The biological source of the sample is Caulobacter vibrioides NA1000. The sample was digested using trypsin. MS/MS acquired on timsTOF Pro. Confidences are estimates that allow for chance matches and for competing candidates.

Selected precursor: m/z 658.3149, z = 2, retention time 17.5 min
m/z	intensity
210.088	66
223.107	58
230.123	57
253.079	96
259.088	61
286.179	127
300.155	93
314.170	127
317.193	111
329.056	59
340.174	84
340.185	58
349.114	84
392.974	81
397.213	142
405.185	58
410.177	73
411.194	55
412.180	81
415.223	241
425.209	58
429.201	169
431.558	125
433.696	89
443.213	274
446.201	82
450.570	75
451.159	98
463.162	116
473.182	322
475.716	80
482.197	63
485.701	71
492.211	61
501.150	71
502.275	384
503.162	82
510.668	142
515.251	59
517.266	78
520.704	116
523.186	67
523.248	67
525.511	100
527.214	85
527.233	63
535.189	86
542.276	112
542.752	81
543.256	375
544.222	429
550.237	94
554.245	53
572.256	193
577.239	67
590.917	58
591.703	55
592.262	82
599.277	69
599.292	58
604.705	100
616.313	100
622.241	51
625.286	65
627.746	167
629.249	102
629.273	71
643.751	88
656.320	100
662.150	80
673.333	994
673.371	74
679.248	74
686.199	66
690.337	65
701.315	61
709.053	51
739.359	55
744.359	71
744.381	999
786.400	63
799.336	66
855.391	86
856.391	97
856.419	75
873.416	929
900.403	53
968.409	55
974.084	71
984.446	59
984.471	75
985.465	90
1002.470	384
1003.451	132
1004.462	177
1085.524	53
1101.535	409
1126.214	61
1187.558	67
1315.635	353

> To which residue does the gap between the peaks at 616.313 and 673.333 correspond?
The spacing of 57.020 matches glycine (G), whose residue mass is 57.021.

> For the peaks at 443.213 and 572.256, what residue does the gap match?
The gap amounts to 129.043; the matching residue is glutamate (E) at residue mass 129.043.

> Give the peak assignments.
y3 at 317.193 | y5 at 502.275 | y6 at 616.313 | y7 at 673.333 | y8 at 744.381 | y9 at 873.416 | y10 at 1002.470 | y11 at 1101.535 | b3 at 314.170 | b4 at 443.213 | b5 at 572.256 | y6-NH3 at 599.292 | y7-NH3 at 656.320 | y9-H2O at 855.391 | y9-NH3 at 856.391 | y10-H2O at 984.446 | y11-NH3(2+) at 542.752 | b4-H2O at 425.209 | b5-H2O at 554.245 | b6-H2O at 625.286 | a3 at 286.179 | int(VEEA) at 429.201

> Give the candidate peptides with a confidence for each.
1) VDVEEAGNGQAAR	very strong

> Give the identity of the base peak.
m/z 744.381 is labelled y8, which refers to the last 8 residues (AGNGQAAR), charge 1+.

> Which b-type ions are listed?
b3, b4 and b5.

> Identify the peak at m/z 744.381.
The ion y8 gives the peak at m/z 744.381; it corresponds to the last 8 residues (AGNGQAAR), charge 1+.